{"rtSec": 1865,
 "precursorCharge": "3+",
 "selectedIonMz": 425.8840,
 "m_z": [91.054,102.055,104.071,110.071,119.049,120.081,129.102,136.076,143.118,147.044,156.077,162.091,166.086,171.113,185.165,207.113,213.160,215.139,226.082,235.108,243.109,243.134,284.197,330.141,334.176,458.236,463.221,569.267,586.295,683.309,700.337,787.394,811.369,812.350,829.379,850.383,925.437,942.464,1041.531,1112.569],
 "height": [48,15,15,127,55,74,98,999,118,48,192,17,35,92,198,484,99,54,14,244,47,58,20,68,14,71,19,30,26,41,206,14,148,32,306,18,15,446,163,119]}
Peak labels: 156.077 [y1+], 243.109 [y2+], 330.141 [y3+], 458.236 [y4+], 586.295 [y5+], 700.337 [y6+], 829.379 [y7+], 942.464 [y8+], 1041.531 [y9+], 1112.569 [y10+], 235.108 [b2+], 334.176 [b3+], 569.267 [y5-NH3+], 683.309 [y6-NH3+], 811.369 [y7-H2O+], 812.350 [y7-NH3+], 925.437 [y8-NH3+], 463.221 [y8-NH3++], 207.113 [a2+], 143.118 [int. AV-CO], 171.113 [int. AV], 185.165 [int. VL-CO], 213.160 [int. VL], 215.139 [int. LE-CO], 243.134 [int. LE], 284.197 [int. AVL], 102.055 [imm. E], 110.071 [imm. H], 136.076 [imm. Y]
Possible identities:
#1 YAVLENQKSSH (confident, 99%)
Error: +3.6 ppm
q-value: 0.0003
Protein match: Protein CDV3 homolog (CDV3, Q9UKY7)
Observed mass: 1274.630 Da
Order taken from the database: none

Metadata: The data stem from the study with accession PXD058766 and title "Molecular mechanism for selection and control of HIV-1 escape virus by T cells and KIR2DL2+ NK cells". Species in the dataset: Homo sapiens and Human immunodeficiency virus 1. Sample details: strain: CD4.221-C*12:02; material: B lymphoblastoid cells; treatment: HIV-1 NL4-3 PolV472A infection; genotype: virus Pol V472A mutant; time: 3 days post infection; extract: HLA class I peptides (W6/32 immunoprecipitation); fraction: even fraction pool. Keep in mind that nobody digested this sample with a protease before measuring it. The instrument used was Q Exactive HF.